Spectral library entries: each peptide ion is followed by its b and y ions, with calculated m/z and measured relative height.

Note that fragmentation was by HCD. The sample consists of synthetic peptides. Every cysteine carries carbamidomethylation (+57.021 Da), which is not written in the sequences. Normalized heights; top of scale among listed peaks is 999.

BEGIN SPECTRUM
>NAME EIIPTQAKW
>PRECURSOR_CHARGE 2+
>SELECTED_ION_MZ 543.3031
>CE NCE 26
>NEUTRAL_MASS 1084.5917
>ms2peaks
205.097, 85 = y1
243.134, 414 = b2
333.192, 31 = y2
356.218, 88 = b3
365.698, 475 = y6 2+
404.229, 26 = y3
422.240, 140 = y7 2+
532.288, 28 = y4
633.336, 43 = y5
730.388, 999 = y6
753.414, 10 = b7
843.472, 200 = y7
END SPECTRUM

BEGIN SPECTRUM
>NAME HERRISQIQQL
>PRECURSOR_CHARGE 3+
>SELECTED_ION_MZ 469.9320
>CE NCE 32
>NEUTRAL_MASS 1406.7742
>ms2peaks
132.102, 219 = y1
260.160, 37 = y2
390.217, 33 = b6 2+
454.246, 774 = b7 2+
510.789, 704 = b8 2+
574.818, 999 = b9 2+
638.847, 355 = b10 2+
END SPECTRUM

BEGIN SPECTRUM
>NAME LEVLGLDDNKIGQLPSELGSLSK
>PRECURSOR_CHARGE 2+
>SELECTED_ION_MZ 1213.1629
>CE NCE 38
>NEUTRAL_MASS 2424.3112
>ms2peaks
147.113, 77 = y1
234.145, 224 = y2
243.134, 999 = b2
342.202, 374 = b3
347.229, 94 = y3
434.261, 115 = y4
491.282, 271 = y5
512.308, 59 = b5
604.366, 182 = y6
733.409, 61 = y7
820.441, 53 = y8
917.494, 457 = y9
1030.578, 114 = y10
1097.584, 37 = b10
1210.668, 39 = b11
1215.658, 139 = y12
1328.742, 42 = y13
END SPECTRUM

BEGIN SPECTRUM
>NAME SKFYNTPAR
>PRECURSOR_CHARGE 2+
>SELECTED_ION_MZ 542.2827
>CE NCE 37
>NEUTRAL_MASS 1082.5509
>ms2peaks
175.119, 430 = y1
216.134, 513 = b2
343.209, 266 = y3
363.203, 124 = b3
558.299, 381 = y5
721.363, 581 = y6
868.431, 999 = y7
END SPECTRUM

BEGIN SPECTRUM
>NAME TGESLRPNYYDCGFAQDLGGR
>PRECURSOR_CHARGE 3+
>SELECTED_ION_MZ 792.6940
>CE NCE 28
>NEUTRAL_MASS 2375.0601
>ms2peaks
159.076, 168 = b2
175.119, 58 = y1
232.140, 48 = y2
288.119, 122 = b3
289.162, 270 = y3
323.169, 39 = y6 2+
358.688, 29 = y7 2+
402.246, 402 = y4
428.220, 31 = b8 2+
432.222, 22 = y8 2+
509.751, 145 = b9 2+
517.273, 401 = y5
540.748, 69 = y10 2+
591.283, 82 = b10 2+
644.336, 349 = b6
645.331, 619 = y6
648.796, 140 = b11 2+
716.369, 999 = y7
728.812, 52 = b12 2+
757.322, 90 = b13 2+
830.857, 52 = b14 2+
855.432, 141 = b8
863.437, 319 = y8
866.873, 87 = y15 2+
920.458, 555 = y9
944.923, 95 = y16 2+
1001.465, 104 = y17 2+
1018.495, 303 = b9
1044.981, 203 = y18 2+
1080.489, 278 = y10
1109.503, 110 = y19 2+
1138.013, 91 = y20 2+
1181.559, 144 = b10
1195.516, 355 = y11
1296.585, 306 = b11
1358.579, 50 = y12
1456.616, 52 = b12
1513.638, 95 = b13
1660.706, 39 = b14
1732.738, 24 = y15
END SPECTRUM

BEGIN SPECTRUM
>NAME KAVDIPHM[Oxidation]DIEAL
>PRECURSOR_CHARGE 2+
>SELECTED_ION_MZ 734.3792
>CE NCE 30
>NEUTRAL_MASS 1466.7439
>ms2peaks
132.102, 167 = y1
200.139, 168 = b2
203.139, 193 = y2
299.208, 192 = b3
332.182, 66 = y3
381.219, 69 = b7 2+
414.235, 368 = b4
445.266, 18 = y4
454.737, 115 = b8 2+
512.250, 961 = b9 2+
527.319, 769 = b5
560.293, 39 = y5
568.792, 433 = b10 2+
633.313, 999 = b11 2+
668.832, 618 = b12 2+
707.328, 27 = y6
761.430, 159 = b7
844.387, 77 = y7
908.466, 42 = b8
941.440, 470 = y8
1023.493, 77 = b9
1054.524, 80 = y9
1136.577, 82 = b10
1169.551, 78 = y10
1265.620, 51 = b11
1268.619, 64 = y11
1336.657, 18 = b12
1339.656, 52 = y12
END SPECTRUM

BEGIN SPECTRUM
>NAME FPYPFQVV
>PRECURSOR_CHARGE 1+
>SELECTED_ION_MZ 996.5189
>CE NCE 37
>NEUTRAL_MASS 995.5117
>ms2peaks
118.086, 112 = y1
245.128, 999 = b2
408.192, 171 = b3
492.282, 20 = y4
505.245, 113 = b4
589.334, 73 = y5
652.313, 19 = b5
752.398, 23 = y6
780.372, 19 = b6
END SPECTRUM

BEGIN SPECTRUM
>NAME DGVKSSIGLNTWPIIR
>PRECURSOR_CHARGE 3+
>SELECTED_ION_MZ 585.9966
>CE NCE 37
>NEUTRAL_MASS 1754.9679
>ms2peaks
173.056, 15 = b2
175.119, 159 = y1
244.129, 10 = b5 2+
249.674, 91 = y4 2+
272.124, 22 = b3
288.203, 59 = y2
342.713, 6 = y5 2+
372.698, 5 = b8 2+
400.219, 11 = b4
401.287, 67 = y3
429.240, 6 = b9 2+
450.259, 5 = y7 2+
487.251, 22 = b5
498.340, 999 = y4
536.785, 18 = b11 2+
574.283, 47 = b6
684.419, 185 = y5
687.367, 31 = b7
742.933, 8 = y13 2+
744.389, 112 = b8
785.467, 106 = y6
857.473, 53 = b9
899.510, 76 = y7
971.516, 23 = b10
1072.563, 6 = b11
END SPECTRUM